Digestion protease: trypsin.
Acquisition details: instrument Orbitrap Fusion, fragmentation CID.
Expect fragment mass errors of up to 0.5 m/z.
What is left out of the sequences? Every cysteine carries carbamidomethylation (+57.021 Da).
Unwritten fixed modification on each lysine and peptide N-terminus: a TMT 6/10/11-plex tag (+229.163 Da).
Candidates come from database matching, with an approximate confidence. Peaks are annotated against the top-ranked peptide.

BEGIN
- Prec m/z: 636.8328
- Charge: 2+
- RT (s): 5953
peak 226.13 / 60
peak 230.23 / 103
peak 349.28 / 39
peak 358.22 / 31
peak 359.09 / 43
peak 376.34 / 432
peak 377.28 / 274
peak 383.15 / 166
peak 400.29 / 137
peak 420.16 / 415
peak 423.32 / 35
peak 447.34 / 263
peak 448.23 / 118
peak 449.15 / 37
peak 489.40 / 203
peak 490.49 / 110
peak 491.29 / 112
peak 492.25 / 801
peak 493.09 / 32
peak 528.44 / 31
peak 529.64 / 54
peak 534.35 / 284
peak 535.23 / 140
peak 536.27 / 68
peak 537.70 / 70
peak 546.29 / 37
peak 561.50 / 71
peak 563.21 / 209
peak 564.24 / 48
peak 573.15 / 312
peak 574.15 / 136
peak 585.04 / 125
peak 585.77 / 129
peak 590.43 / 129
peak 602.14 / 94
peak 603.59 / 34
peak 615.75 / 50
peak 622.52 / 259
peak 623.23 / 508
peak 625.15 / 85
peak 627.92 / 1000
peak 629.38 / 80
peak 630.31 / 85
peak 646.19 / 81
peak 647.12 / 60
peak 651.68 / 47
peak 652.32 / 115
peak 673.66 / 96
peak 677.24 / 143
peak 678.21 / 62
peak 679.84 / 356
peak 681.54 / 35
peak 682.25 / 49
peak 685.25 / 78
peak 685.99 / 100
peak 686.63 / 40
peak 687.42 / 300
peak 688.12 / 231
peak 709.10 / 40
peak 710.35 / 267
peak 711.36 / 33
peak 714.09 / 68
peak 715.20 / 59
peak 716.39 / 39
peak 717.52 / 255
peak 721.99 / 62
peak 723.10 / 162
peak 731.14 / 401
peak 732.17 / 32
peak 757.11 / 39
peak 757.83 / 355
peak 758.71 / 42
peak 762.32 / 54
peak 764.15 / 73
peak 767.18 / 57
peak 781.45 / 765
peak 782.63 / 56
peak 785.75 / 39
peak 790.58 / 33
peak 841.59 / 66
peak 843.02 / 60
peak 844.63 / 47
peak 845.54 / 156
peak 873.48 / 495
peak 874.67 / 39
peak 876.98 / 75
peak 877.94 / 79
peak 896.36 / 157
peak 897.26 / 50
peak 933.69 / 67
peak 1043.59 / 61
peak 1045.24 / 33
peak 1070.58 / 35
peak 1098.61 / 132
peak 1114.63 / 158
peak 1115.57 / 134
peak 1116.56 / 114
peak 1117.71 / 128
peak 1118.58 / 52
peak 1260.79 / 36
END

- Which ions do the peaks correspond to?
    400.29 y3
  781.45 y6
  896.36 y7
  492.25 b2
  873.48 b5
  1098.61 b7
  383.15 y3-NH3
  349.28 a1
  1070.58 a7
  563.21 b3 or y4
  710.35 y5 or b4
  627.92 precursor-H2O++
  493.09 b2 iso1
  782.63 y6 iso1
  874.67 b5 iso1
  897.26 y7 iso1

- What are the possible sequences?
  FDAFYPQR (95%)

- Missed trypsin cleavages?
  There are none.

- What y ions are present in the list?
  y3, y6 and y7.